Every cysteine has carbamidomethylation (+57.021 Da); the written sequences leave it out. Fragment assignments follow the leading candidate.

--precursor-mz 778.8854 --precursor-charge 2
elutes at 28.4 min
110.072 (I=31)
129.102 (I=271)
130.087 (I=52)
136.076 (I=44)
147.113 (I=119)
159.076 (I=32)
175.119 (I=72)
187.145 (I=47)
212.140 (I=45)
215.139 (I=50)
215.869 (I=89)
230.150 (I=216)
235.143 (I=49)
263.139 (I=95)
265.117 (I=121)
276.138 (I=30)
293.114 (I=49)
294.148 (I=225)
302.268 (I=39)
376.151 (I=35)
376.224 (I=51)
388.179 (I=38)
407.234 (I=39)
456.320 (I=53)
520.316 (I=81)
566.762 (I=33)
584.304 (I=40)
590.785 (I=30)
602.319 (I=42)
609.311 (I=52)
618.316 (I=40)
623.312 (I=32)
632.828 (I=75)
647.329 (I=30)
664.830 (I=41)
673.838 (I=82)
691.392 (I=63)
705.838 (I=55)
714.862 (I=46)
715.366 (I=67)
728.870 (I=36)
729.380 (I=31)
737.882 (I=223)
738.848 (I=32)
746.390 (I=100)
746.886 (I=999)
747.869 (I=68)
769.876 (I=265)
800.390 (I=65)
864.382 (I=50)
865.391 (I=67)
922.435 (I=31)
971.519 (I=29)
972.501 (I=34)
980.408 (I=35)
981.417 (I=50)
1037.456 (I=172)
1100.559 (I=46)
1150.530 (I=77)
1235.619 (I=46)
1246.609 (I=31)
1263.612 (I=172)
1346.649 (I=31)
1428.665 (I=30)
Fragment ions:
- 746.886: prec-CH4SO 2+
- 129.102: y1-H2O
- 769.876: prec-H2O 2+
- 294.148: y2
- 230.150: y2-CH4SO
- 1263.612: b10
- 1037.456: b8
- 265.117: a2
- 147.113: y1
- 520.316: y4
- 1150.530: b9
- 632.828: y10 2+
- 705.838: b11 2+
- 456.320: y4-CH4SO
- 130.087: y1-NH3
- 293.114: b2
- 1235.619: a10
- 136.076: imm. Y
- 618.316: y5-NH3
- 407.234: y3
- 376.151: b3-H2O
- 566.762: b9-H2O 2+
- 623.312: b10-H2O 2+
- 1246.609: b10-NH3
- 922.435: b7
- 276.138: y2-H2O
- 971.519: y8-CH4SO
Best hit: EYTKERDDLLM[+15.9949]K
Certainty: very strong, 99%
PTMs: oxidation on M11
Taxon: Ectocarpus siliculosus
Neutral mass: 1555.756 Da

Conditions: In terms of species, the sample is from Ectocarpus siliculosus. Recorded for this sample: strain: Ec32; material: histones from isolated nuclei; extract: acid-extracted histones, SDS-PAGE gel band, protease digest. Proteins were proteolysed with trypsin. Setup: Q Exactive HF-X, HCD.